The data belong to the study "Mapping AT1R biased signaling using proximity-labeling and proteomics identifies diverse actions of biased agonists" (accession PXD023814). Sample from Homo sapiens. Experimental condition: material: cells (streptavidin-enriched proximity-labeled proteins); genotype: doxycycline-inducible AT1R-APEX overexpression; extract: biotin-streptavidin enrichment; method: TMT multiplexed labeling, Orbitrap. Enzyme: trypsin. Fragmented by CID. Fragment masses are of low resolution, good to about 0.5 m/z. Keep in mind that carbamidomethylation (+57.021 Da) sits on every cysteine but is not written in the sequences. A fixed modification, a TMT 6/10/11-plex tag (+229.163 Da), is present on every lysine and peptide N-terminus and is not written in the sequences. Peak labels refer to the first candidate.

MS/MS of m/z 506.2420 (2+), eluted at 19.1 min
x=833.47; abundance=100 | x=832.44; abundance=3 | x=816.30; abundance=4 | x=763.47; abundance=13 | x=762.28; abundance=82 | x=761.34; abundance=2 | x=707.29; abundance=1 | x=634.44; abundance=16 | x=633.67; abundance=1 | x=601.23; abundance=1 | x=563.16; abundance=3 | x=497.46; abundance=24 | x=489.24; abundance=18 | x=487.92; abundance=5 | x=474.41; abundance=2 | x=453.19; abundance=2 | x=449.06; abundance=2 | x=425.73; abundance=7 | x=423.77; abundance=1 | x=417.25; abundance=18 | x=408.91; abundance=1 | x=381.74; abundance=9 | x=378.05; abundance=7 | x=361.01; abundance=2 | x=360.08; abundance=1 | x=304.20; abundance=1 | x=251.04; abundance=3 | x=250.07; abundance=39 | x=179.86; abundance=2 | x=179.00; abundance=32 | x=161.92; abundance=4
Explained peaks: y1 (179.00), y2 (250.07), y3 (378.05), b3 (563.16), b4 (634.44), b5 (762.28), b6 (833.47), y1-NH3 (161.92), b6-NH3 (816.30), prec-H2O++ (497.46), b5 13C (763.47)
Best candidate: ADFAQAC [0.98]
Modifications: only the fixed ones; Elemental formula: C40[13C]4H67N10[15N]O14S; Calculated monoisotopic mass: 1010.4694 Da; Precursor error: +0.0 ppm; Intensity explained: 80%; Backbone bonds with an ion: 4 of 6; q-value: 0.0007; Source protein: Pyruvate carboxylase, mitochondrial (PC, P11498); Residues: 125-131; Observed mass: 1010.469 Da